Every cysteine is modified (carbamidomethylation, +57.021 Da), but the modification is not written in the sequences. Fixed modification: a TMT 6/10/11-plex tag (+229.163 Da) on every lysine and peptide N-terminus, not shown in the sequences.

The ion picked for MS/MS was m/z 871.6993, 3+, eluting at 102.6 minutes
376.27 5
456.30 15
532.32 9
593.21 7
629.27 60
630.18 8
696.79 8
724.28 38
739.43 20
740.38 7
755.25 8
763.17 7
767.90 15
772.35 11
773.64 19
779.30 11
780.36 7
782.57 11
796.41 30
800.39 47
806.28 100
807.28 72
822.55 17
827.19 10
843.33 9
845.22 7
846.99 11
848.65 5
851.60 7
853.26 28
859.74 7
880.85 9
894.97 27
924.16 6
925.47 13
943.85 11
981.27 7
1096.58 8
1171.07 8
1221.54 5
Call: LLPSVWS[+79.9663]ES[+79.9663]EDGAGS[+79.9663]PPPYR
Probability: 90%
Not ruled out: none close
Monoisotopic mass: 2612.0841 Da | Error: -3.1 ppm | Intensity explained: 40% | Source protein: Methyl-CpG-binding domain protein 1 (MBD1, Q9UIS9) | Location: 385-404 | Protein's organism: Homo sapiens | Neutral mass: 2612.076 Da | Order not fixed by the main ion series: L1-L2, P3-V5, S7-E8, S9-E10, P17-R20
Labelled peaks:
mz,ion
629.27,y5
796.41,y6
853.26,y7
739.43,b5
767.90,b11-H3PO4²⁺
456.30,b2
925.47,b6
779.30,y6-NH3
943.85,b15-H3PO4²⁺
532.32,y4
880.85,b13²⁺
755.25,y7-H3PO4
1096.58,y10
630.18,y5 isotope
1171.07,b19-H3PO4²⁺
696.79,y12²⁺
981.27,y9
740.38,b5 isotope
924.16,y8
1221.54,b8

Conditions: Species: Homo sapiens. Sample conditions: strain: HEK293T; material: cells; extract: phosphopeptide enrichment (Fe-NTA); fraction: 4. Proteolysis: trypsin. MS2 spectra: CID, acquired on Orbitrap Fusion Lumos. The fragment scans are low resolution (about ±0.5 m/z).